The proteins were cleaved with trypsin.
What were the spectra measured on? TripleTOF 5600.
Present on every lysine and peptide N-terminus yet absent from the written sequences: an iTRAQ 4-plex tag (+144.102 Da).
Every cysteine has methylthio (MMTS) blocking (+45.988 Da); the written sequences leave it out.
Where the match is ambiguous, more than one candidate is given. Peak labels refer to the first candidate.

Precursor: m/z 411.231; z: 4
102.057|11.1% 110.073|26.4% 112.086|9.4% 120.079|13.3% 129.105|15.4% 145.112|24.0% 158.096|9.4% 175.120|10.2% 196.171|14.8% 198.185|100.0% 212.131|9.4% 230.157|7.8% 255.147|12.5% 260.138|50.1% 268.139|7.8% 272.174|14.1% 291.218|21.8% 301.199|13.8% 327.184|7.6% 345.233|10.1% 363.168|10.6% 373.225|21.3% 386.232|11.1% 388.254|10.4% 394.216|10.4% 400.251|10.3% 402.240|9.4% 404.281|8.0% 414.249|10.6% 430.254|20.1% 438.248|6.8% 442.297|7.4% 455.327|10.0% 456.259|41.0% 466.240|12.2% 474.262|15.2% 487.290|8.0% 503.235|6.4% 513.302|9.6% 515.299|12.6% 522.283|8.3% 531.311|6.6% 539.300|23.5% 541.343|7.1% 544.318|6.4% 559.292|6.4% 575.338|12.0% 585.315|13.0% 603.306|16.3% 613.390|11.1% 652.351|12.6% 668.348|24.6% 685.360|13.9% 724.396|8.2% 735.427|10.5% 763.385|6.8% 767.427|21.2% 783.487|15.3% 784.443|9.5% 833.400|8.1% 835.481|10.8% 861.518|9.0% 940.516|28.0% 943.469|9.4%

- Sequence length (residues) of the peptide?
  Its length is 13 residues.

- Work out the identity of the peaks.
  175.120 [y1], 272.174 [y2], 784.443 [y6], 940.516 [y8], 260.138 [b1], 373.225 [b2], 474.262 [b3], 603.306 [b4], 255.147 [y2-NH3], 539.300 [y4-NH3], 668.348 [y5-NH3], 767.427 [y6-NH3], 456.259 [b3-H2O], 102.057 [E immonium], 112.086 [R-NH3 immonium], 145.112 [whole tag]

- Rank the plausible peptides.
  DLTEVGVVEQRPR (confidence 99%)

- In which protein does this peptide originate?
  Translation initiation factor IF-3 (infC, A0A2W1K290), residues 139 to 151.

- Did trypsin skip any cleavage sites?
  None.